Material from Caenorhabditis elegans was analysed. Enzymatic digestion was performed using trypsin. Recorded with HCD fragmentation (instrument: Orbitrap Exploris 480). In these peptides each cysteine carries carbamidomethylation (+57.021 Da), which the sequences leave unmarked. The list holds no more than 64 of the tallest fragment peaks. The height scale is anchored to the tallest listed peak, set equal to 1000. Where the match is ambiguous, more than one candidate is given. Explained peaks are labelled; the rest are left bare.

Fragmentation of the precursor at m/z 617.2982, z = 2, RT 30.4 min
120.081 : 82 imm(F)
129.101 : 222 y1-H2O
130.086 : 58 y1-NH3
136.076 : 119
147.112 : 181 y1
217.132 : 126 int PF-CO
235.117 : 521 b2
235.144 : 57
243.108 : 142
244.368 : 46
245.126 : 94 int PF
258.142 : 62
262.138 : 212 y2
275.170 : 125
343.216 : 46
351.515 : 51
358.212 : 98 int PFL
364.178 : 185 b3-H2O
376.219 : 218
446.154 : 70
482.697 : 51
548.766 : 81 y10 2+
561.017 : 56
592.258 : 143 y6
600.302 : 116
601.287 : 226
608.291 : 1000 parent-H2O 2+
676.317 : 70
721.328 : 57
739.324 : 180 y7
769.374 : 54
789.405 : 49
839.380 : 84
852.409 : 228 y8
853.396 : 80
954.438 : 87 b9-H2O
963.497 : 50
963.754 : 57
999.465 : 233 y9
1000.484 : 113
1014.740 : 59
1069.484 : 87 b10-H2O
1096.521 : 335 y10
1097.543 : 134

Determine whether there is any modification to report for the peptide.
Modifications to report: none.

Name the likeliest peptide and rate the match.
1. HPFLFSGGEDK (0.99)

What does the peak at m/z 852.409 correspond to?
Peak m/z 852.409 -> y8: the last 8 residues (LFSGGEDK), charge 1+.

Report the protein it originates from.
Pleiotropic regulator 1 (plrg-1, G5EEL2), residues 238 to 248.

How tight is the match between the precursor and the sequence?
That is an error of -0.6 ppm, since the calculated m/z is 617.2986.